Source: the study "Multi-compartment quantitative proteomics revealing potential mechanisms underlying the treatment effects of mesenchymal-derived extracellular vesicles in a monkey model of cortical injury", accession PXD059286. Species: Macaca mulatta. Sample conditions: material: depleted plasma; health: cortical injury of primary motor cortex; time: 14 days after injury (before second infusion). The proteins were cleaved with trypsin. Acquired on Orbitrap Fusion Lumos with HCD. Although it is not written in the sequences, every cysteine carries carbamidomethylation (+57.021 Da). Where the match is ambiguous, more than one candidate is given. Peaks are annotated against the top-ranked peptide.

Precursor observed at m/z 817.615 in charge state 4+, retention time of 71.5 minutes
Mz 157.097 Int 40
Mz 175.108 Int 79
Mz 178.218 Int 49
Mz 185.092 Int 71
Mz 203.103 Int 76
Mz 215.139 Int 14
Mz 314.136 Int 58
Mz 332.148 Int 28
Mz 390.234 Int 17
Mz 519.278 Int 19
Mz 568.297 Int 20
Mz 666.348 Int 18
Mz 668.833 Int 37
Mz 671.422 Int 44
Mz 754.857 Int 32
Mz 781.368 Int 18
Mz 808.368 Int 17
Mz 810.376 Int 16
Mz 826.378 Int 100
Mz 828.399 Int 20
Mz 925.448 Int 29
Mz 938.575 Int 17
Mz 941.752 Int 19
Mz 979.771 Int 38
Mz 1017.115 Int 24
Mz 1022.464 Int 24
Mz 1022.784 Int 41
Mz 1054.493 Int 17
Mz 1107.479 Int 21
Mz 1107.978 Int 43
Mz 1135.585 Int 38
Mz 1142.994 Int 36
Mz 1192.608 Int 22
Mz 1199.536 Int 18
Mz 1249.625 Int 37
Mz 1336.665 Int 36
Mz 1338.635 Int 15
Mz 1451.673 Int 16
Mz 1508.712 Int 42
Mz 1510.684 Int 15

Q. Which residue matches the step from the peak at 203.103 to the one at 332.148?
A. A gap of 129.045 fits glutamate (E), residue mass 129.043.

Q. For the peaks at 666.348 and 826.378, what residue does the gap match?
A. Gap: 160.030 | Match: cysteine (C) with carbamidomethylation | Residue mass: 160.031

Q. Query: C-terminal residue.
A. Lysine, i.e. K.

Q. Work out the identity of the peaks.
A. y3 (390.23) | y4 (519.28) | y5 (666.35) | y6 (826.38) | y7 (925.45) | y9 (1135.59) | y9²⁺ (568.30) | y10 (1192.61) | y11 (1249.63) | y12 (1336.67) | y12²⁺ (668.83) | y13 (1451.67) | y14 (1508.71) | y14²⁺ (754.86) | y21²⁺ (1107.48) | y22²⁺ (1142.99) | y23²⁺ (1199.54) | y27³⁺ (941.75) | y29³⁺ (1022.46) | b2 (203.10) | b3 (332.15) | b10 (1054.49) | y6-H2O (808.37) | y15-NH3²⁺ (810.38) | b2-H2O (185.09) | b3-H2O (314.14) | a2 (175.11) | y21²⁺ 13C (1107.98)

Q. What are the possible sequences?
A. TTELCAGHLAGGTDSCQGDSGGPLVCFEKDK
Confidence in the match: 99%

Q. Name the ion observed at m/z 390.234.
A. m/z 390.234 = y3; the last 3 residues (KDK), charge 1+.

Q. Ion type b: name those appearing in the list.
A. b2, b3 and b10.

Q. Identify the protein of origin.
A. Plasminogen (PLG, P12545), residues 741 to 771.

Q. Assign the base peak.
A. m/z 826.378, ion y6, the last 6 residues (CFEKDK), charge 1+.